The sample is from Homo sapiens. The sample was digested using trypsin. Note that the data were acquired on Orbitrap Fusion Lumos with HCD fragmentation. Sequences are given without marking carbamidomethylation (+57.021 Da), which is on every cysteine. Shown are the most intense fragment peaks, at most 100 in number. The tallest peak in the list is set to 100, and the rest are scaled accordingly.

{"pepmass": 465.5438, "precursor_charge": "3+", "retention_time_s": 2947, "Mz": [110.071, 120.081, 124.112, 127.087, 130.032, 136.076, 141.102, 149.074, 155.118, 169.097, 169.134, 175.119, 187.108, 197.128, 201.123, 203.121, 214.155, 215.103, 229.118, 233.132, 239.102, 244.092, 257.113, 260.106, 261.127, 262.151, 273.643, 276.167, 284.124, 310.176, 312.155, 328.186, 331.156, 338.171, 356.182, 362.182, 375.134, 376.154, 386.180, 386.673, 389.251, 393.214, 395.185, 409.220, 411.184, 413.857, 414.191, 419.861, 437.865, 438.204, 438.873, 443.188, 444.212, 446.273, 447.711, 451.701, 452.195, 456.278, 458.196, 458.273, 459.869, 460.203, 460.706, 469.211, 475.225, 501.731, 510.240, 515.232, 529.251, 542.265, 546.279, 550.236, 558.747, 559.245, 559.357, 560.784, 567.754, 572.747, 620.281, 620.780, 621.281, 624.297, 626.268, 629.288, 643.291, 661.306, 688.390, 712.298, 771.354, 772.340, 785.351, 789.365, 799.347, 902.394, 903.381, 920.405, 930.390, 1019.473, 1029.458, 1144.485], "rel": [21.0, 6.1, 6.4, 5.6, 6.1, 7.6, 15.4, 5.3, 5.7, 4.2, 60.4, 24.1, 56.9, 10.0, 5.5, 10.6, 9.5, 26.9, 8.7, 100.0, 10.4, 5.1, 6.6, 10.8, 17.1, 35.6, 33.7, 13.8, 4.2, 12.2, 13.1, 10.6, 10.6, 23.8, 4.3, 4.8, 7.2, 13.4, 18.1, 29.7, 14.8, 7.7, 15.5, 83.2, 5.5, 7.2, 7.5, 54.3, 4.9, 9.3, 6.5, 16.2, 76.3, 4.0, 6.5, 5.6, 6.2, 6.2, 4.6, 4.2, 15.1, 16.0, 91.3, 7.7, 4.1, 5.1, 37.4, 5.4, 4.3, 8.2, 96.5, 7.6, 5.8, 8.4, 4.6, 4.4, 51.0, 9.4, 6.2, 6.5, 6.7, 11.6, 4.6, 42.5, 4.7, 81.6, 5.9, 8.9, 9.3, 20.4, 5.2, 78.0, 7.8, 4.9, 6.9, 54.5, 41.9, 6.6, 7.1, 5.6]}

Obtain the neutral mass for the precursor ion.
Mass (neutral) 1393.610 Da, computed as (m/z − 1.00728) × 3.

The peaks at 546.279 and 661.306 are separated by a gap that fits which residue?
The gap equals 115.027 and corresponds to aspartate (D), which has a residue mass of 115.027.

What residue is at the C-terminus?
R (arginine).

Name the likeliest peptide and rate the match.
M[Oxidation]LDVMQDHFSR (confidence 0.99)

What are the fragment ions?
110.07 is imm(H); 120.08 is imm(F); 175.12 is y1; 187.11 is internal-DV-CO; 197.13 is b2-CH4SO; 201.12 is internal-LD-CO; 215.10 is internal-DV; 229.12 is internal-LD; 233.13 is a2; 244.09 is internal-QD; 260.11 is internal-MQ; 261.13 is b2; 262.15 is y2; 273.64 is y4^2; 312.16 is b3-CH4SO; 328.19 is internal-LDV; 331.16 is y5^2; 375.13 is internal-MQD; 376.15 is b3; 386.18 is y6-H2O^2; 386.67 is y6-NH3^2; 395.19 is y6^2; 409.22 is y3; 444.21 is precursor-CH4SO^3; 451.70 is y7-H2O^2; 452.20 is y7-NH3^2; 459.87 is precursor-NH3^3; 460.20 is precursor-NH3^3 13C; 460.71 is y7^2; 475.23 is b4; 501.73 is y8-NH3^2; 510.24 is y8^2; 529.25 is y4-NH3; 542.27 is b5-CH4SO; 546.28 is y4; 558.75 is y9-H2O^2; 559.25 is y9-NH3^2; 567.75 is y9^2; 624.30 is y10^2; 643.29 is y5-H2O; 661.31 is y5; 771.35 is y6-H2O; 772.34 is y6-NH3; 785.35 is b7-CH4SO; 789.37 is y6; 902.39 is y7-H2O; 903.38 is y7-NH3; 920.41 is y7; 1019.47 is y8